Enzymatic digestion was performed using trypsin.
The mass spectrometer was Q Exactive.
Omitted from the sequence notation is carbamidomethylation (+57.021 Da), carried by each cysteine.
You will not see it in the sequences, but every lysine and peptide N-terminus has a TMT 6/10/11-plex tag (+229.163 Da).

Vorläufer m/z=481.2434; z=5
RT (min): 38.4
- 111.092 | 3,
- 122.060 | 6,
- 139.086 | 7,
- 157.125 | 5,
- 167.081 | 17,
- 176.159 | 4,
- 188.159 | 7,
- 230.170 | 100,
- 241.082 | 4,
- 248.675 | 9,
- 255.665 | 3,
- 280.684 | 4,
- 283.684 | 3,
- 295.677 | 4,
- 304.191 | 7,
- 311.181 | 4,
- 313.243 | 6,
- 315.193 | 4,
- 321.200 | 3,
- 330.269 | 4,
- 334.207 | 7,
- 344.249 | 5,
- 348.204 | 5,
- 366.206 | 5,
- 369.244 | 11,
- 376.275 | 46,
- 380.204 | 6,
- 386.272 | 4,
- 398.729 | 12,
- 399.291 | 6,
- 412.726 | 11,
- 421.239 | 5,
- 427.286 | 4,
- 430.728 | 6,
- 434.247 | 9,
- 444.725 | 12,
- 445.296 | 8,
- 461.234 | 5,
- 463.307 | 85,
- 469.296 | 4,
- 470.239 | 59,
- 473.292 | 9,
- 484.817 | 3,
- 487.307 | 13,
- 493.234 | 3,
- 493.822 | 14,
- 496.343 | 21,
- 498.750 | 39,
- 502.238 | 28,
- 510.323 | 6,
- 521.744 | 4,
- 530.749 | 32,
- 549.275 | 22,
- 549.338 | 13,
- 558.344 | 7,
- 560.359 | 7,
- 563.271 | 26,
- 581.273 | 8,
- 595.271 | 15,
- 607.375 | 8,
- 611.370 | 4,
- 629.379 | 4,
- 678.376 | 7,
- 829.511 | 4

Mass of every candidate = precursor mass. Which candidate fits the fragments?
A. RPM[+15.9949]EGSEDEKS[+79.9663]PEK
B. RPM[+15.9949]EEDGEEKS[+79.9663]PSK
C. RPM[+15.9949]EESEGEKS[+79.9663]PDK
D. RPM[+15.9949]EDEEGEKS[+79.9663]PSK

B fits best.

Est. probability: 99%
Explained peaks: [(230.170, "tag ion"), (280.684, "y3(2+)"), (315.193, "y4-98(2+)"), (376.275, "y1"), (380.204, "b4(2+)"), (386.272, "b1"), (444.725, "b5(2+)"), (445.296, "y2-18"), (463.307, "y2"), (493.234, "b6-18(2+)"), (493.822, "y5-98(2+)"), (502.238, "b6(2+)"), (521.744, "b7-18(2+)"), (530.749, "b7(2+)"), (558.344, "y6-98(2+)"), (560.359, "y3"), (595.271, "b8(2+)"), (629.379, "y4-98")]